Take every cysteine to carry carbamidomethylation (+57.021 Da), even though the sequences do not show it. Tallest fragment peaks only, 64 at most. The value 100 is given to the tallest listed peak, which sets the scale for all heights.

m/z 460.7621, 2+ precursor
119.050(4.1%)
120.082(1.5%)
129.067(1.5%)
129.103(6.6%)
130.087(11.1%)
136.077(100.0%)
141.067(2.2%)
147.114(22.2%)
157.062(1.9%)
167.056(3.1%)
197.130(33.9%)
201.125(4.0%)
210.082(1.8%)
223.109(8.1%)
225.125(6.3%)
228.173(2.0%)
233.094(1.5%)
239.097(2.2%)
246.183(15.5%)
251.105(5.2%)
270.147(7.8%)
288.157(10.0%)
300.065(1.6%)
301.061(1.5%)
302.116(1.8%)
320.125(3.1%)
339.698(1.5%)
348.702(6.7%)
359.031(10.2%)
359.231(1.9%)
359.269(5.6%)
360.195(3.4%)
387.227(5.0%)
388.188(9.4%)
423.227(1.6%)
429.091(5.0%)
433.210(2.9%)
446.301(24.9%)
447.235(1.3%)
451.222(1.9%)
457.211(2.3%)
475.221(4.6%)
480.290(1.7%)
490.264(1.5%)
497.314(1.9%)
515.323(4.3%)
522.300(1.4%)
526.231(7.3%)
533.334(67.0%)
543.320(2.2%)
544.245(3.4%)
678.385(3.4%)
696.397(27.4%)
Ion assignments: 147.114 (y1), 246.183 (y2), 359.269 (y3), 446.301 (y4), 533.334 (y5), 696.397 (y6), 348.702 (y6 2+), 225.125 (b2), 388.188 (b3), 475.221 (b4), 129.103 (y1-H2O), 130.087 (y1-NH3), 228.173 (y2-H2O), 515.323 (y5-H2O), 678.385 (y6-H2O), 339.698 (y6-H2O 2+), 457.211 (b4-H2O), 544.245 (b5-H2O), 197.130 (a2), 360.195 (a3), 201.125 (SL internal), 223.109 (YS-CO internal), 233.094 (YS-H2O internal), 251.105 (YS internal), 270.147 (SSL-H2O internal), 288.157 (SSL internal), 387.227 (SSLV internal), 451.222 (LYSS internal), 136.077 (Imm-Y)
Proposed peptide: [Gln->pyro-Glu]-QLYSSLVK
Estimated probability: 99%
Mods: cyclisation to pyroglutamate on the N-terminus | Elemental formula: C43H69N9O13 | Calculated monoisotopic mass: 919.5015 Da | Precursor error: +8.9 ppm | Explained intensity: 86% | Bonds covered: 6 of 7 | Taxon: Homo sapiens | Stretches of unproven order: Q1-L2

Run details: The sample was taken from Homo sapiens. The protein sample was treated with trypsin for digestion. Peptides were fragmented with HCD.